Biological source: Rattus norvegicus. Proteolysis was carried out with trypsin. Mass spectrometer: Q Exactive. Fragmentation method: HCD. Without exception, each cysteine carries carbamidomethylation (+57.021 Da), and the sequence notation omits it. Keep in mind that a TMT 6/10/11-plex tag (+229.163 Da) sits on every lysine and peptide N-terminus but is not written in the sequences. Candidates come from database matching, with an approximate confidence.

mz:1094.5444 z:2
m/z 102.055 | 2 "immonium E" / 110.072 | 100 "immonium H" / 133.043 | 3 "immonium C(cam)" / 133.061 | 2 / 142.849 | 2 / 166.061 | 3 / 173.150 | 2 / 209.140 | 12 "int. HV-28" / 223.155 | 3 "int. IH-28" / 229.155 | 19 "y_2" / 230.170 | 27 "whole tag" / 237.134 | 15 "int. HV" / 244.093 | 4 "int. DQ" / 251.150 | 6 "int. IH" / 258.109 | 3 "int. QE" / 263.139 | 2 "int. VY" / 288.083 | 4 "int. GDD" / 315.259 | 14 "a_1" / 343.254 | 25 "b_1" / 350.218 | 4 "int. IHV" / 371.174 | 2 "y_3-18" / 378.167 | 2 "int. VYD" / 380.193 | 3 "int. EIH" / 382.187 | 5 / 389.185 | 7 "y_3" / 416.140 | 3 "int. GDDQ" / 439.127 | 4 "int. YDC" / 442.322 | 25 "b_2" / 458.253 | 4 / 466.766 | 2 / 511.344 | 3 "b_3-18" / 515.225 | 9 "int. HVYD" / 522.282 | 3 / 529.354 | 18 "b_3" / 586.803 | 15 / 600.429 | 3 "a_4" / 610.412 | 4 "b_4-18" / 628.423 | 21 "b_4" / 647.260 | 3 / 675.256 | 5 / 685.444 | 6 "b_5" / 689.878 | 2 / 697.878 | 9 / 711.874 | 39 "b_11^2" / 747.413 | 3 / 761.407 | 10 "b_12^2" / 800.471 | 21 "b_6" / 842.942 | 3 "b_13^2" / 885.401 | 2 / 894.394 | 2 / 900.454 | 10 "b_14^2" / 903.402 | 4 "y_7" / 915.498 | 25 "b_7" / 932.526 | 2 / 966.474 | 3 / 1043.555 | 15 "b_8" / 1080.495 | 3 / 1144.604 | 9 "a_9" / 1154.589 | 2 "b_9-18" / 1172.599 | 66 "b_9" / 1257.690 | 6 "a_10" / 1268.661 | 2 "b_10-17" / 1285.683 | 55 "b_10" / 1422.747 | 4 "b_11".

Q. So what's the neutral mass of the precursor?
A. 2187.074 Da, obtained as 2 × (m/z − 1.00728).

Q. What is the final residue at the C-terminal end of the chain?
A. It is leucine or isoleucine (L/I).

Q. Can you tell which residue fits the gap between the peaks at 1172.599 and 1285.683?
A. The gap comes to 113.084. The residue that fits is leucine or isoleucine (L/I), residue mass 113.084.

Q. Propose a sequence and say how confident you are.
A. IVSVGDDQEIHVYDCPI 99%